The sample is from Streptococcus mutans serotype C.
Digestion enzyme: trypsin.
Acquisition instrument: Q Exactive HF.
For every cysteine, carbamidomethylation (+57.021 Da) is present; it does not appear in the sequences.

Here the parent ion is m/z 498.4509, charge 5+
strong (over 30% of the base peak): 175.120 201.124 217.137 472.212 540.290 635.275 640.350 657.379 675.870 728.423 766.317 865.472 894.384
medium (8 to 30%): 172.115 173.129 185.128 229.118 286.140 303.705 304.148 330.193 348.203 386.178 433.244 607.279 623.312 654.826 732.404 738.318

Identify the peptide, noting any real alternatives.
#1 ARDEYMQMLASIDVHAPAKWR: 0.99

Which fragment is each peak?
173.13 → SI-28 internal
175.12 → y1
185.13 → LA internal
201.12 → SI internal
229.12 → ID internal
433.24 → y7^2+
472.21 → b4
540.29 → y9^2+
607.28 → a5
635.28 → b5
640.35 → y11^2+
657.38 → y5
675.87 → y12^2+
728.42 → y6
732.40 → y13^2+
738.32 → a6
766.32 → b6
865.47 → y7
894.38 → b7

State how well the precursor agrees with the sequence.
Theoretical m/z 498.4503; mass error +1.2 ppm.

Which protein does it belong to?
Endopeptidase (IGS65_006990, A0AAX1K123), residues 577 to 597 (shared; other genes: 1).